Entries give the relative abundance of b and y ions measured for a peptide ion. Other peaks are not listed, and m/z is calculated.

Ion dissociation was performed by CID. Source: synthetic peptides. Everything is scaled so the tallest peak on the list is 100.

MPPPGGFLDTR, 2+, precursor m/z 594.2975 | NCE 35
- 480.228 [100] <b5>
- 959.495 [54] <y9>
- 528.777 [35] <y10^2+>
- 276.167 [34] <y2>
- 912.428 [32] <b9>
- 684.317 [19] <b7>
- 862.442 [10] <y8>
- 229.101 [5] <b2>
- 326.153 [5] <b3>
- 1056.547 [3] <y10>
- 431.725 [2] <y8^2+>
- 765.389 [2] <y7>

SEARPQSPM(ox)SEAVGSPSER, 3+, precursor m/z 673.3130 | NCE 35
- 693.820 [100] <b13^2+>
- 632.300 [86] <y6>
- 644.285 [77] <b12^2+>
- 722.330 [31] <b14^2+>
- 731.368 [26] <y7>
- 608.767 [25] <b11^2+>
- 575.278 [21] <y5>
- 765.846 [19] <b15^2+>
- 802.405 [16] <y8>
- 488.246 [14] <y4>
- 756.363 [12] <b7>
- 631.788 [8] <y12^2+>
- 787.859 [7] <y15^2+>
- 500.729 [6] <b9^2+>
- 901.429 [6] <y17^2+>
- 444.220 [5] <b4>
- 1000.452 [4] <b9>
- 544.245 [3] <b10^2+>
- 1018.480 [3] <y10>
- 865.910 [2] <y16^2+>
- 931.448 [2] <y9>
- 288.119 [1] <b3>
- 509.744 [1] <y10^2+>

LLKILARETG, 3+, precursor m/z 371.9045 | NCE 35
- 500.811 [100] <y9^2+>
- 444.269 [83] <y8^2+>
- 533.268 [39] <y5>
- 519.837 [34] <b9^2+>
- 355.270 [23] <b3>
- 227.175 [20] <b2>
- 291.223 [15] <b5^2+>
- 469.313 [14] <b8^2+>
- 462.231 [13] <y4>
- 326.741 [12] <b6^2+>
- 468.354 [11] <b4>
- 323.680 [9] <y6^2+>
- 646.352 [5] <y6>
- 267.138 [4] <y5^2+>
- 581.438 [4] <b5>
- 759.436 [4] <y7>
- 177.087 [3] <y2>
- 404.792 [3] <b7^2+>
- 306.130 [2] <y3>